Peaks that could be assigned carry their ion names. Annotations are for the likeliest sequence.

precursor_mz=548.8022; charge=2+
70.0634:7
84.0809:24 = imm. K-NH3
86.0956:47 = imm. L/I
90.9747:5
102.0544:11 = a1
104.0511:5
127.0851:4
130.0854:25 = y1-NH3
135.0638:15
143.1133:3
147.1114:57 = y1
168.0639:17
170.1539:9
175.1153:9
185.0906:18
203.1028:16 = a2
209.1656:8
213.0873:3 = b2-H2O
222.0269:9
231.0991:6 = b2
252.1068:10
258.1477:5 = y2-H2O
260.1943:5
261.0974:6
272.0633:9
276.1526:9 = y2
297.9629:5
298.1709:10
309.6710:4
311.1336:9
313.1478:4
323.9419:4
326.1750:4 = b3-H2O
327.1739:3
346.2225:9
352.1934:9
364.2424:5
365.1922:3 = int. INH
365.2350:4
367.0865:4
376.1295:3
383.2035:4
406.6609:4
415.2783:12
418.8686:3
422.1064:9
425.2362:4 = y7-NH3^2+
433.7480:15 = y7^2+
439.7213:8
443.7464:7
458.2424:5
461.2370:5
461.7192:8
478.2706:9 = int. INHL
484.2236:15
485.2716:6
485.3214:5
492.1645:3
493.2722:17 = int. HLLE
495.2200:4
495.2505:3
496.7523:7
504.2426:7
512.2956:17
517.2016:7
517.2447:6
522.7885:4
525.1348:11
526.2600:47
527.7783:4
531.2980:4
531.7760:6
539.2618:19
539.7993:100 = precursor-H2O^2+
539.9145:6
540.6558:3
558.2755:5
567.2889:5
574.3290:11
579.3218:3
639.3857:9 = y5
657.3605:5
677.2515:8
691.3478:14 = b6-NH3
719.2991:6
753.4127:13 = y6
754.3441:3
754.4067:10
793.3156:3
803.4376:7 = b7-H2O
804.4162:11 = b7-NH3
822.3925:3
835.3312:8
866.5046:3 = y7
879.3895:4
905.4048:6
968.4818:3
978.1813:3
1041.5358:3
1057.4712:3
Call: ETINHLLEK, probable, 95%
Theoretical neutral mass: 1095.5924 Da
Mass error: -2.3 ppm
Matched intensity: 43%
Bond coverage: 5 of 8
Protein: succinate dehydrogenase (sdhA, I3R8D5)
Observed mass: 1095.590 Da
Residues whose order the peaks leave open: E1-T2, H5-L7

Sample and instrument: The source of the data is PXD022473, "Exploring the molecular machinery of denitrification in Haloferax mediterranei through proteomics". Sample source (organism): Haloferax mediterranei ATCC 33500. Proteolysis: trypsin. The experiment used CID for fragmentation.